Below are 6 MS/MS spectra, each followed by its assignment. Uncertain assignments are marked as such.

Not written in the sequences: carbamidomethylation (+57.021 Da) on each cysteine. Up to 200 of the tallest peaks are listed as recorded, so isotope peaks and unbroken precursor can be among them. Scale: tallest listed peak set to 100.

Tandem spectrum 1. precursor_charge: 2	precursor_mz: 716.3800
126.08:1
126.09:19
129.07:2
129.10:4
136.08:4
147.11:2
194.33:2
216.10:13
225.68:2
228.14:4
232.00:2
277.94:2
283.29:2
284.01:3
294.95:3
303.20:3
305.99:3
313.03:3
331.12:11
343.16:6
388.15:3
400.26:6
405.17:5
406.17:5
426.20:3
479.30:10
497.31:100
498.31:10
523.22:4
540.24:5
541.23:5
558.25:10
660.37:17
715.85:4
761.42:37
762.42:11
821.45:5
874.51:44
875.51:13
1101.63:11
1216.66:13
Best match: TNDGK[Acetyl]ITYPPGVK (confidence 99%)
Monoisotopic mass: 1430.7405 Da; Matched intensity: 85%; Bond coverage: 10 of 12; Protein: Sister chromatid cohesion protein PDS5 homolog B (PDS5B, Q9NTI5)
Labelled peaks: 126.09: imm K(ac)-NH3, 129.10: y1-H2O, 136.08: imm Y, 147.11: y1, 216.10: b2, 228.14: internal GK[Acetyl], 303.20: y3, 331.12: b3, 343.16: internal DGK[Acetyl], 388.15: b4, 400.26: y4, 497.31: y5, 498.31: y5 isotope, 540.24: b5-H2O, 541.23: b5-NH3, 558.25: b5, 660.37: y6, 761.42: y7, 762.42: y7 isotope, 874.51: y8, 875.51: y8 isotope, 1101.63: y10, 1216.66: y11

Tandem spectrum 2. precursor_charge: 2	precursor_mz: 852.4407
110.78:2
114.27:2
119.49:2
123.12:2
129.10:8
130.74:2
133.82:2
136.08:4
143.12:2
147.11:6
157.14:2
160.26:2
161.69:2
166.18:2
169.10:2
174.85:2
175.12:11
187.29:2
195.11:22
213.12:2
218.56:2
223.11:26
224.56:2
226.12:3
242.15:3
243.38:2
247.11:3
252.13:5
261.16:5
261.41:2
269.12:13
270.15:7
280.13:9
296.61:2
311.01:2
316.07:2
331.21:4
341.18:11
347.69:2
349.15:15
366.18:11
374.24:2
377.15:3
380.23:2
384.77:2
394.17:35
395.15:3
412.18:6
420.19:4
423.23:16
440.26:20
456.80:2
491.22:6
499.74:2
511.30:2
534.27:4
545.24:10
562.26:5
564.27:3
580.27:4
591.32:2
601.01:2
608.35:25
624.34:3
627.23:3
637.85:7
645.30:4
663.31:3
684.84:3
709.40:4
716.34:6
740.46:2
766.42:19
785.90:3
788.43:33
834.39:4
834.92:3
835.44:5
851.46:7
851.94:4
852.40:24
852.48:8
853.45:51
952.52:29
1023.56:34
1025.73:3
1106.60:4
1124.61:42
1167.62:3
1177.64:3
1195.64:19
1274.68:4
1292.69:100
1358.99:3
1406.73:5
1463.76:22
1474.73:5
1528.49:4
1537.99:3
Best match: [Acetyl]-TPGNPATAVSGTPAPPAR (confidence 99%)
Monoisotopic mass: 1702.8638 Da; Matched intensity: 63%; Bond coverage: 13 of 17; Protein: Y-box-binding protein 2 (YBX2, Q9Y2T7)
Labelled peaks: 169.10: internal PA, 175.12: y1, 195.11: internal PP, 213.12: a2, 223.11: b2-H2O, 269.12: internal PGN, 270.15: a3, 280.13: b3-H2O, 341.18: internal PATA, 366.18: internal PGNP, 394.17: b4-H2O, 395.15: b4-NH3, 412.18: b4, 423.23: y4-NH3, 440.26: y4, 491.22: b5-H2O, 511.30: y5, 562.26: b6-H2O, 580.27: b6, 591.32: y6-NH3, 608.35: y6, 637.85: y14-H2O(2+), 663.31: b7-H2O, 709.40: y7, 766.42: y8, 834.39: b9-NH3, 835.44: y9-H2O, 952.52: y10, 1023.56: y11, 1106.60: y12-H2O, 1124.61: y12, 1195.64: y13, 1274.68: y14-H2O, 1292.69: y14, 1406.73: y15, 1463.76: y16

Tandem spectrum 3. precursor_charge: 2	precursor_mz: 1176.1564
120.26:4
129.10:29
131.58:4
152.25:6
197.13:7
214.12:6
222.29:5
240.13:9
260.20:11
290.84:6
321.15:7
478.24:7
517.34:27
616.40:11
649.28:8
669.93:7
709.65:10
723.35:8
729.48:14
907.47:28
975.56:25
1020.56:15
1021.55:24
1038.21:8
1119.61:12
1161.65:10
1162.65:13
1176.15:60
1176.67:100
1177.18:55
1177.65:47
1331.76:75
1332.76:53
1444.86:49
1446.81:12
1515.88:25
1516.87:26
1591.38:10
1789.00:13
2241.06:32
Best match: LKGYTSWAIGLSVMDLVGSILK (confidence 99%)
Monoisotopic mass: 2350.2970 Da; Matched intensity: 56%; Bond coverage: 11 of 21; Protein: L-lactate dehydrogenase C chain (LDHC, P07864)
Labelled peaks: 129.10: y1-H2O, 260.20: y2, 517.34: y5, 616.40: y6, 729.48: y7, 907.47: b8, 975.56: y9, 1020.56: b9, 1119.61: y21(2+), 1161.65: y11, 1162.65: y11 isotope, 1176.15: prec(2+), 1331.76: y13, 1332.76: y13 isotope, 1444.86: y14, 1515.88: y15, 1516.87: y15 isotope, 1789.00: y17

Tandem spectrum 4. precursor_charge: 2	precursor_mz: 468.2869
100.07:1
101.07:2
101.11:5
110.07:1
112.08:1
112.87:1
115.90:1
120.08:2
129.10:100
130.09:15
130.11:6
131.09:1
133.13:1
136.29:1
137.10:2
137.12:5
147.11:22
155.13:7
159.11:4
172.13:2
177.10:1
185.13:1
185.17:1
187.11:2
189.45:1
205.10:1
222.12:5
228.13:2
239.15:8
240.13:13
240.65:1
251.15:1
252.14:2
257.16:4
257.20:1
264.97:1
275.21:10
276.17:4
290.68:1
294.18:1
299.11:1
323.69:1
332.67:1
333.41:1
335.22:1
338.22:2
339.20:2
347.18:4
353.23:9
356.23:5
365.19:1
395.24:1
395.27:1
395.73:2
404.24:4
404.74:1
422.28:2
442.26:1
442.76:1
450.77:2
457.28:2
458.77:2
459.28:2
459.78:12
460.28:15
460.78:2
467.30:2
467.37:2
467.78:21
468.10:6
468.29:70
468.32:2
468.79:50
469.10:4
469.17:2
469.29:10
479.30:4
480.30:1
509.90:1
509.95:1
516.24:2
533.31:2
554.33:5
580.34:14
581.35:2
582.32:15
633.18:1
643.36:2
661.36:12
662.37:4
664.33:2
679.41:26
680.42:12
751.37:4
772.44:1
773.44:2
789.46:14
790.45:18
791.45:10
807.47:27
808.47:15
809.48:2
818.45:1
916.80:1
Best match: KQVTGFKK (confidence 99%)
Monoisotopic mass: 934.5600 Da; Matched intensity: 76%; Bond coverage: 7 of 7; Protein: Sorting nexin-18 (SNX18, Q96RF0)
Labelled peaks: 101.07: imm Q, 101.11: a1, 120.08: imm F, 129.10: y1-H2O, 130.09: y1-NH3, 130.11: y1-H2O isotope, 131.09: y1-NH3 isotope, 147.11: y1, 177.10: internal GF-CO, 205.10: internal GF, 228.13: internal QV, 239.15: b2-H2O, 240.13: b2-NH3, 257.16: b2, 257.20: y2-H2O, 275.21: y2, 276.17: internal FK, 290.68: y5(2+), 338.22: b3-H2O, 339.20: b3-NH3, 356.23: b3, 395.24: b7(2+), 395.73: y7-NH3(2+), 404.24: y7(2+), 404.74: y7(2+) isotope, 422.28: y3, 457.28: b4, 459.78: prec-NH3(2+), 468.29: prec(2+), 468.79: prec(2+) isotope, 469.29: prec(2+) 2nd isotope, 479.30: y4, 480.30: y4 isotope, 580.34: y5, 581.35: y5 isotope, 643.36: b6-H2O, 661.36: b6, 662.37: b6 isotope, 679.41: y6, 680.42: y6 isotope, 772.44: b7-NH3, 789.46: b7, 790.45: y7-NH3, 791.45: y7-NH3 isotope, 807.47: y7, 808.47: y7 isotope, 809.48: y7 2nd isotope

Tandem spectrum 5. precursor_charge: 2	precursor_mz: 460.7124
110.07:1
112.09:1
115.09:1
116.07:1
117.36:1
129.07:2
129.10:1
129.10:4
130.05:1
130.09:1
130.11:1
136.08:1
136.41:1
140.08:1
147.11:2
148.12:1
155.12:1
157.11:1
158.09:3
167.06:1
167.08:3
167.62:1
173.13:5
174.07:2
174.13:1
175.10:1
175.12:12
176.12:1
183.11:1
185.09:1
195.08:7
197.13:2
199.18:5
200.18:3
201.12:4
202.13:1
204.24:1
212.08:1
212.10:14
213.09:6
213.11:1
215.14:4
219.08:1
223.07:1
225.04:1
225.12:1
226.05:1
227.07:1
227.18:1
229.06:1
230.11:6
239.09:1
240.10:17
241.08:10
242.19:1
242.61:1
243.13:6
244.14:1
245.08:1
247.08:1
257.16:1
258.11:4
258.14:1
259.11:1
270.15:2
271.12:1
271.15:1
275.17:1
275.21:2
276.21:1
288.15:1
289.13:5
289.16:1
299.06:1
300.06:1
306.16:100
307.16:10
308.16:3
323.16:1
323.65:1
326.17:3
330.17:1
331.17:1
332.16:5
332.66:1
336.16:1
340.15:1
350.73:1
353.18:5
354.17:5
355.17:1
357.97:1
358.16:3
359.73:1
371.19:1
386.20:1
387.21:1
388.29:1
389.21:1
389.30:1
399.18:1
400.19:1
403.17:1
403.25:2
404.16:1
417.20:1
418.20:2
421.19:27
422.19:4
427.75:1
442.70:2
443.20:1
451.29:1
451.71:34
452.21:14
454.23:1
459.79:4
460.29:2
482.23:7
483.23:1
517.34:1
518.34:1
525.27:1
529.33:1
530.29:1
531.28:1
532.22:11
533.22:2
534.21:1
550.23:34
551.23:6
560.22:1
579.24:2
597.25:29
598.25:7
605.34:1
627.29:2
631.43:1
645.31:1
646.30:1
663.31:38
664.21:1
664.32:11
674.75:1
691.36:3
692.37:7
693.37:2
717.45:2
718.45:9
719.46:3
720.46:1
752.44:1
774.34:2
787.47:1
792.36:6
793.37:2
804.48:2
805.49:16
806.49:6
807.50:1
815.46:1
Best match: QELEDMR (confidence 99%)
Monoisotopic mass: 919.4069 Da; Matched intensity: 72%; Bond coverage: 6 of 6; Protein: Coiled-coil domain-containing protein 91 (CCDC91, Q7Z6B0)
Labelled peaks: 112.09: imm R-NH3, 157.11: y1-H2O, 158.09: y1-NH3, 175.12: y1, 176.12: y1 isotope, 215.14: internal EL-CO, 219.08: internal DM-CO, 225.12: internal EL-H2O, 227.07: internal ED-H2O, 230.11: a2, 240.10: b2-H2O, 241.08: b2-NH3, 243.13: internal EL, 244.14: internal EL isotope, 245.08: internal ED, 247.08: internal DM, 258.11: b2, 259.11: b2 isotope, 288.15: y2-H2O, 289.13: y2-NH3, 306.16: y2, 307.16: y2 isotope, 323.16: y5-H2O(2+), 332.16: y5(2+), 332.66: y5(2+) isotope, 340.15: internal LED-H2O, 353.18: b3-H2O, 354.17: b3-NH3, 355.17: b3-NH3 isotope, 358.16: internal LED, 371.19: b3, 403.17: y3-H2O, 404.16: y3-NH3, 421.19: y3, 422.19: y3 isotope, 451.71: prec-H2O(2+), 452.21: prec-H2O(2+) isotope, 482.23: b4-H2O, 483.23: b4-H2O isotope, 532.22: y4-H2O, 533.22: y4-H2O isotope, 550.23: y4, 551.23: y4 isotope, 597.25: b5-H2O, 598.25: b5-H2O isotope, 645.31: y5-H2O, 663.31: y5, 664.32: y5 isotope, 774.34: y6-H2O, 792.36: y6, 793.37: y6 isotope

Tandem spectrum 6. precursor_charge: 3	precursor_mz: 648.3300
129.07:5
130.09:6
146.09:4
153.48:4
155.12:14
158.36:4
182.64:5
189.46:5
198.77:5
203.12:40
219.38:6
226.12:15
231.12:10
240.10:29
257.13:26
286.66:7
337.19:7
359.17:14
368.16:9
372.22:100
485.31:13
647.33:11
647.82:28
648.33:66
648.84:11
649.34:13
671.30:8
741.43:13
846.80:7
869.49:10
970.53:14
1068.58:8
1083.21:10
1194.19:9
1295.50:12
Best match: VMQQQQQTTQQQLPQK at M+1 (confidence 80%)
Labelled peaks: 130.09: y1-NH3, 203.12: a2, 226.12: internal PQ, 231.12: b2, 257.13: internal QQ, 359.17: b3, 372.22: y3, 485.31: y4, 741.43: y6, 970.53: y8

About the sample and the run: The sample was prepared from Homo sapiens. Proteins were subjected to digestion with trypsin. Peptides were fragmented with HCD.